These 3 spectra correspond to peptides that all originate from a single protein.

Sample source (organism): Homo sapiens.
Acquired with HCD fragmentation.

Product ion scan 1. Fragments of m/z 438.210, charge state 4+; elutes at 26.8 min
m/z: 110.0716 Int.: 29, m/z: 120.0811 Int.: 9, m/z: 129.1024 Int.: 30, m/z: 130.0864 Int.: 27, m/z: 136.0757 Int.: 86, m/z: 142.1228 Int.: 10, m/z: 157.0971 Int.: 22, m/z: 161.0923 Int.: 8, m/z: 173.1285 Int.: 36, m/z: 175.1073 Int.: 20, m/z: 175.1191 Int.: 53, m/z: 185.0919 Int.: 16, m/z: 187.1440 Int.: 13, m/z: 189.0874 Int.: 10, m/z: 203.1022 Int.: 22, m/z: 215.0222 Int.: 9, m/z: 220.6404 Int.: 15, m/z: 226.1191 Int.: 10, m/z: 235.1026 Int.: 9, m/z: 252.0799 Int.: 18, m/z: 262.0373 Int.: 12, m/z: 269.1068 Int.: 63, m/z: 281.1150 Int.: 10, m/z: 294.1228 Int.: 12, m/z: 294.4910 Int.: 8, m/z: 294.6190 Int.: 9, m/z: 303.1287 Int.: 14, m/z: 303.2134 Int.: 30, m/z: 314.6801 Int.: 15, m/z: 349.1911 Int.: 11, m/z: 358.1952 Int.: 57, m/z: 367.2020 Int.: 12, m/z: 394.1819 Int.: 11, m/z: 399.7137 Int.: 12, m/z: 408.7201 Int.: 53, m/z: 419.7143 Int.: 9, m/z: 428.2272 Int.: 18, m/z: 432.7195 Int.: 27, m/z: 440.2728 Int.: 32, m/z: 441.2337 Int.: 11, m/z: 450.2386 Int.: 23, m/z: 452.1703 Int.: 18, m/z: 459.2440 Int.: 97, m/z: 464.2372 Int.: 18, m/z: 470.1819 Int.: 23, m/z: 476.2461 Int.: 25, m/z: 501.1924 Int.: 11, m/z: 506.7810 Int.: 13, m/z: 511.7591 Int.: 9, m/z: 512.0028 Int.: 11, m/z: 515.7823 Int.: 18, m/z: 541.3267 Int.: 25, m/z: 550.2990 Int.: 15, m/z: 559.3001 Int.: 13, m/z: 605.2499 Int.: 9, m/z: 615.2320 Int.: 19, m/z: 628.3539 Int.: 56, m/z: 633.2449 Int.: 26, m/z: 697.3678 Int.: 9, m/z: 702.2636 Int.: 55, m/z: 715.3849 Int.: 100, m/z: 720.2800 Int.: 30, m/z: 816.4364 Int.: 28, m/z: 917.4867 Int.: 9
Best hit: MHGGSYSLTTSSTHKR
Assignment confidence: 0.90
Other contenders: none in contention
Annotation:
715.3849: y(6)
459.2440: y(8)^2+
136.0757: imm Y
269.1068: b(2)
358.1952: y(6)^2+
628.3539: y(5)
702.2636: b(7)-18
175.1191: y(1)
408.7201: y(7)^2+
440.2728: y(3)
303.2134: y(2)
720.2800: b(7)
110.0716: imm H
816.4364: y(7)
633.2449: b(6)
541.3267: y(4)
470.1819: b(5)
450.2386: y(8)-18^2+
203.1022: internal TT
175.1073: internal TT-28
615.2320: b(6)-18
452.1703: b(5)-18
515.7823: y(9)^2+
185.0919: internal TT-18
314.6801: y(5)^2+
550.2990: y(10)-18^2+
220.6404: y(3)^2+
559.3001: y(10)^2+
506.7810: y(9)-18^2+
399.7137: y(7)-18^2+
349.1911: y(6)-18^2+
189.0874: internal TS
917.4867: y(8)
605.2499: a(6)
697.3678: y(6)-18
161.0923: internal TS-28

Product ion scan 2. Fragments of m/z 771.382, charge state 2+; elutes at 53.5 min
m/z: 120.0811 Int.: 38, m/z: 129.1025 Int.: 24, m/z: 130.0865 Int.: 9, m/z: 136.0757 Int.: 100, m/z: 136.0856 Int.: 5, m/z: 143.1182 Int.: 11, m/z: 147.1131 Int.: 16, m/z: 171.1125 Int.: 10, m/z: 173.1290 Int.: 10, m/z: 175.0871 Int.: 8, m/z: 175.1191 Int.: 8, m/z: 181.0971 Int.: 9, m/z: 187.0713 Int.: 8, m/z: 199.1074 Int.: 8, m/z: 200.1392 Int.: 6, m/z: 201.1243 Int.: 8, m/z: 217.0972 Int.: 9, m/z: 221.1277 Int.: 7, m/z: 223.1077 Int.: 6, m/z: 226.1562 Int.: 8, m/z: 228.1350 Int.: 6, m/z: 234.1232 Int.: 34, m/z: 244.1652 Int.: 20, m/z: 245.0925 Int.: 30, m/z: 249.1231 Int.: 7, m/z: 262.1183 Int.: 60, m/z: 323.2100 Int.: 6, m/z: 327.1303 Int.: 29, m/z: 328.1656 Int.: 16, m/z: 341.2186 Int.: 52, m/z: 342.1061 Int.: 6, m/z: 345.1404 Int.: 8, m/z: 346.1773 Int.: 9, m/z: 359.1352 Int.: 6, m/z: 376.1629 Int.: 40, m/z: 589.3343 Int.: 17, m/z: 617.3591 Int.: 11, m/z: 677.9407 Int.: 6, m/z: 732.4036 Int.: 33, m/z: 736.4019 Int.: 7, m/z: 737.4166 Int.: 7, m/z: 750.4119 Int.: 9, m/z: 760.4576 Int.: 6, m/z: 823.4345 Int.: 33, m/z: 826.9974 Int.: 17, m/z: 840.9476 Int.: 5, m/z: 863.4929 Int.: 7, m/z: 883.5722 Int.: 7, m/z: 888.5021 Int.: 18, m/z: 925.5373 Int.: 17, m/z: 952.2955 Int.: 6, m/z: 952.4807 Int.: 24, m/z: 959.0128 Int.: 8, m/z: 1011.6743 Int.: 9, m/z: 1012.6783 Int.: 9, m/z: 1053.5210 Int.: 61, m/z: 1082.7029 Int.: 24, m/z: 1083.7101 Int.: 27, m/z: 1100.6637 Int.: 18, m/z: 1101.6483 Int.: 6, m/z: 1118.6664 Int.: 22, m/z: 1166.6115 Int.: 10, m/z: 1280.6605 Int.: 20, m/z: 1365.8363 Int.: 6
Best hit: NFNITESFTELAR
Assignment confidence: 0.99
Other contenders: none in contention
Annotation:
1053.5210: y(9)
262.1183: b(2)
376.1629: b(3)
120.0811: imm F
234.1232: a(2)
823.4345: y(7)
245.0925: b(2)-17
952.4807: y(8)
1280.6605: y(11)
589.3343: y(5)
1166.6115: y(10)
175.1191: y(1)
736.4019: y(6)
359.1352: b(3)-17

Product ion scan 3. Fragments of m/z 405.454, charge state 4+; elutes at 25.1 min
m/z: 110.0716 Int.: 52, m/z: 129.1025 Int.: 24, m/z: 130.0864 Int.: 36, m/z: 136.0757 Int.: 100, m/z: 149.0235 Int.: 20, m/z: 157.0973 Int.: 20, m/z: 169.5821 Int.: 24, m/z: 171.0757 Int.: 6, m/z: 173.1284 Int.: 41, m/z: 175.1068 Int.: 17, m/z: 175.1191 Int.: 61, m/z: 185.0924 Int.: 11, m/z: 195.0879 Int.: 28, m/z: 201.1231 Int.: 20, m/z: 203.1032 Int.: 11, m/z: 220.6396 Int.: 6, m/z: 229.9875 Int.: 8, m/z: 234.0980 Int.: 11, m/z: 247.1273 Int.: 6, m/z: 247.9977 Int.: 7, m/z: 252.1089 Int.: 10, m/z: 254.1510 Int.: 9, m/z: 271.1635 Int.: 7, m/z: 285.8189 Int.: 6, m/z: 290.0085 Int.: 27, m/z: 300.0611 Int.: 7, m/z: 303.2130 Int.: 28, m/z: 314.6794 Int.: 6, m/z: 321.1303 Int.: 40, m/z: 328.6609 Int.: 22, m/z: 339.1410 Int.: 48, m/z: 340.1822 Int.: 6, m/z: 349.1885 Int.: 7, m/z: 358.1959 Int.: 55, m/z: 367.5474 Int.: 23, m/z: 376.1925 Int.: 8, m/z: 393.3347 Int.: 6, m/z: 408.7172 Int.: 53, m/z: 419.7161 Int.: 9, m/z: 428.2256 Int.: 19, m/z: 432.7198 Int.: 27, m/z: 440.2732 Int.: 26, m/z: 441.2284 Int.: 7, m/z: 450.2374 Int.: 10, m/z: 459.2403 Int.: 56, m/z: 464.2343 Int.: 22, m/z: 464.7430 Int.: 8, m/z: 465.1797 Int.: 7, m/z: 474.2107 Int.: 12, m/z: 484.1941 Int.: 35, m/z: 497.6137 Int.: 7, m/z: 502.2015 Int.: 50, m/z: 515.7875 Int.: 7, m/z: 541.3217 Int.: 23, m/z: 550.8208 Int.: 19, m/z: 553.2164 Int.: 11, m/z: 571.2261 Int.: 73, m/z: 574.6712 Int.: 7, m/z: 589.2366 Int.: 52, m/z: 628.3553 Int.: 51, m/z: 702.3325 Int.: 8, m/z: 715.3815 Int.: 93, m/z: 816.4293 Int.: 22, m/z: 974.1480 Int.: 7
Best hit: HGGSYSLTTSSTHKR
Assignment confidence: 0.99
Other contenders: none in contention
Annotation:
136.0757: imm Y
715.3815: y(6)
571.2261: b(6)-18
175.1191: y(1)
459.2403: y(8)^2+
358.1959: y(6)^2+
408.7172: y(7)^2+
110.0716: imm H
589.2366: b(6)
628.3553: y(5)
502.2015: b(5)
339.1410: b(4)
173.1284: internal SL-28
321.1303: b(4)-18
484.1941: b(5)-18
303.2130: y(2)
195.0879: b(2)
440.2732: y(3)
541.3217: y(4)
816.4293: y(7)
201.1231: internal SL
175.1068: internal TT-28
474.2107: a(5)
203.1032: internal TT
234.0980: b(3)-18
185.0924: internal TT-18
252.1089: b(3)
450.2374: y(8)-18^2+
515.7875: y(9)^2+
271.1635: y(4)^2+
349.1885: y(6)-18^2+
314.6794: y(5)^2+
220.6396: y(3)^2+

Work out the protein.
Ras-related protein Rab-40B (RAB40B, Q12829).

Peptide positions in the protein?
NFNITESFTELAR (160-172), MHGGSYSLTTSSTHKR (236-251), HGGSYSLTTSSTHKR (237-251).

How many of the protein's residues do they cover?
29 of 278 amino acid residues (10%).